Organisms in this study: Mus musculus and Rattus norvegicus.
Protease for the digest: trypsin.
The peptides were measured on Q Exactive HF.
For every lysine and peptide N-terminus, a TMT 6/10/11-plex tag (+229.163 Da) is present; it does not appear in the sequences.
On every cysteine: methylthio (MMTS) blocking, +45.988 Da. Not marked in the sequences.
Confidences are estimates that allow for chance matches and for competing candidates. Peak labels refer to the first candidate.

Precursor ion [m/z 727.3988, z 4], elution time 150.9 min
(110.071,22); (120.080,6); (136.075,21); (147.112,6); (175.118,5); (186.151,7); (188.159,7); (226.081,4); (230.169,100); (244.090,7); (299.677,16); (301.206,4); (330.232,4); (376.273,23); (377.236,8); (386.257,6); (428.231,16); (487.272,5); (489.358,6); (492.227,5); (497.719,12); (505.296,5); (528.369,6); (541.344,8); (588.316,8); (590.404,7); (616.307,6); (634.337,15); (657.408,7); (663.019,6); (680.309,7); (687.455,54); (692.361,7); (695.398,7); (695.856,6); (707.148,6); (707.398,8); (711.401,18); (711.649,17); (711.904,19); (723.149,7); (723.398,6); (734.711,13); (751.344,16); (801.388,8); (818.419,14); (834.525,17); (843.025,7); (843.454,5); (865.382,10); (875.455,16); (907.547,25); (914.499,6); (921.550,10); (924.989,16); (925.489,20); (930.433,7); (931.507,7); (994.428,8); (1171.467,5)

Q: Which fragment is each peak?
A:
ion	m/z
imm H	110.071
imm F	120.080
tag ion	230.169
y1	376.273
b2-64	428.231
y2	489.358
b2	492.227
AVK internal	528.369
y3	590.404
b4-64	616.307
EAVK internal	657.408
b4	680.309
y4	687.455
prec-64(4+)	711.401
prec-64(4+) iso1	711.649
prec-64(4+) iso2	711.904
prec-17(4+)	723.149
prec-17(4+) iso1	723.398
b5	751.344
b6-64	801.388
y5	834.525
y11(2+)	843.025
b6	865.382
b12(2+)	875.455
y12(2+)	907.547
y6	921.550
b13(2+)	924.989
b13(2+) iso1	925.489
b7-64	930.433
b7	994.428

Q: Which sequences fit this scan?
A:
#1 M[Oxidation]DSTANEVEAVKVHSFPTLK (99%)